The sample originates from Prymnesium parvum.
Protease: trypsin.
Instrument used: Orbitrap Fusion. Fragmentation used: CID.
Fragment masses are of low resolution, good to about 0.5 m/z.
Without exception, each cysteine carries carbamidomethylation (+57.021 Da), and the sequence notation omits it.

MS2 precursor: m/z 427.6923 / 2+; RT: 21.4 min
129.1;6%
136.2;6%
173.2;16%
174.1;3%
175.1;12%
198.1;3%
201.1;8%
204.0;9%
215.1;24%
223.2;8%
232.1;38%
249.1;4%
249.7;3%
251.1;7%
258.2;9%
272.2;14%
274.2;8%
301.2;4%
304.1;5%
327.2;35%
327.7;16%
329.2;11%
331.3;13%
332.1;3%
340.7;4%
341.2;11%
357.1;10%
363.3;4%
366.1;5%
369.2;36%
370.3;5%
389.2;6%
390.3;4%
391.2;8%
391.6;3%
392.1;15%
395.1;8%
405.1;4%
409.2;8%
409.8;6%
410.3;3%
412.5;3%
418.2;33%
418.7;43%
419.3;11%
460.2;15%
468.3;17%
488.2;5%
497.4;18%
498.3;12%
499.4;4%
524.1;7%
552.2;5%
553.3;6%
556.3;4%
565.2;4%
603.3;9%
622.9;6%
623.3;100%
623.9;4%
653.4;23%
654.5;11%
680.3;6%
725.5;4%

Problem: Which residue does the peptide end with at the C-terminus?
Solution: R, arginine.

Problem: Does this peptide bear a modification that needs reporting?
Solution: No, none.

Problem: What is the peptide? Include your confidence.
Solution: ACYEGVR
ID confidence: secure

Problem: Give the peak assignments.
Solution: 136.2 = Y immonium | 175.1 = y1 | 204.0 = a2 | 232.1 = b2 | 274.2 = y2 | 331.3 = y3 | 392.1 = y6++ | 395.1 = b3 | 418.7 = precursor-H2O++ | 460.2 = y4 | 524.1 = b4 | 623.3 = y5 | 680.3 = b6